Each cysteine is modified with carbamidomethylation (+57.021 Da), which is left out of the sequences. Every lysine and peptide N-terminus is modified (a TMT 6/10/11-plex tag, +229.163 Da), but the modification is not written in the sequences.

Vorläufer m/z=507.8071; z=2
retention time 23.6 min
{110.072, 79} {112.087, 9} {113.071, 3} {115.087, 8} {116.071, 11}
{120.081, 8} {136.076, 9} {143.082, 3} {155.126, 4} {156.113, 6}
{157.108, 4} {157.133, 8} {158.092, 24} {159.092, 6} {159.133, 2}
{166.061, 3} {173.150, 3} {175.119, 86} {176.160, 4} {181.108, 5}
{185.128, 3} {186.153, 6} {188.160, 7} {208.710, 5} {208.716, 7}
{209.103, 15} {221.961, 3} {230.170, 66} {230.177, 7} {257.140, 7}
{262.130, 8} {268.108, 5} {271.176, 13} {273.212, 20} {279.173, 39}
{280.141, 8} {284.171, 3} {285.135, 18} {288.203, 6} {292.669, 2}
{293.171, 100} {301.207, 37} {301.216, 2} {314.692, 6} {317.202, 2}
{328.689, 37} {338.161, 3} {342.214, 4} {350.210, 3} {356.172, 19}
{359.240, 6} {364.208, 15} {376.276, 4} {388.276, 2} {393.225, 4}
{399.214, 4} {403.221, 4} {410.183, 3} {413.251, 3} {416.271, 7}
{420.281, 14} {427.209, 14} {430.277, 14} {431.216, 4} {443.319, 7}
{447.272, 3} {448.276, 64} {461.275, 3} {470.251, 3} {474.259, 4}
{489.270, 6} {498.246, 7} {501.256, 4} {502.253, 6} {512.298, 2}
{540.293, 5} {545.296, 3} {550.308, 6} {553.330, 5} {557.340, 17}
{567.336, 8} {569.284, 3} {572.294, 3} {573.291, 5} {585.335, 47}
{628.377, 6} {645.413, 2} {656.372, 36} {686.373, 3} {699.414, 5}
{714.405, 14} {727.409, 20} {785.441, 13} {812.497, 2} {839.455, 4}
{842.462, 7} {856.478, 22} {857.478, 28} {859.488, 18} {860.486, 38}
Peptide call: AFHAALR, probability 99%
Molecular formula: C44[13C]4H76N13[15N]O10 | Monoisotopic mass: 1013.5973 Da | Precursor mass error: +2.3 ppm | Explained intensity: 61% | Cleavages seen: 6 of 6 | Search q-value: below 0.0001 | Protein match: Actin-related protein 2/3 complex subunit 5-like protein (ARPC5L, Q9BPX5)
Interpreted peaks:
110.072	imm(H)
112.087	imm(R-NH3)
115.087	int(AA-CO)
120.081	imm(F)
143.082	int(AA)
157.108	y1-H2O
157.133	int(AL-CO)
158.092	y1-NH3
175.119	y1
181.108	int(HA-CO)
185.128	int(AL)
209.103	int(HA)
230.170	intact tag
257.140	int(FH-CO)
271.176	y2-NH3
273.212	a1
280.141	int(HAA)
284.171	y5^2
285.135	int(FH)
288.203	y2
301.207	b1
328.689	b4^2
342.214	y3-NH3
356.172	int(FHA)
359.240	y3
364.208	b5^2
393.225	int(HAAL)
413.251	y4-NH3
420.281	a2
427.209	int(FHAA)
430.277	y4
448.276	b2
550.308	y5-NH3
557.340	a3
567.336	y5
585.335	b3
628.377	a4
656.372	b4
699.414	a5
714.405	y6
727.409	b5

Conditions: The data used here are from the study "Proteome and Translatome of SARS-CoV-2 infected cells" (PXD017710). The origin of the sample is Homo sapiens. The sample: run type: fraction series; material: cells; fraction: 7. Digestion was done with trypsin. Data were collected with HCD fragmentation on Q Exactive HF.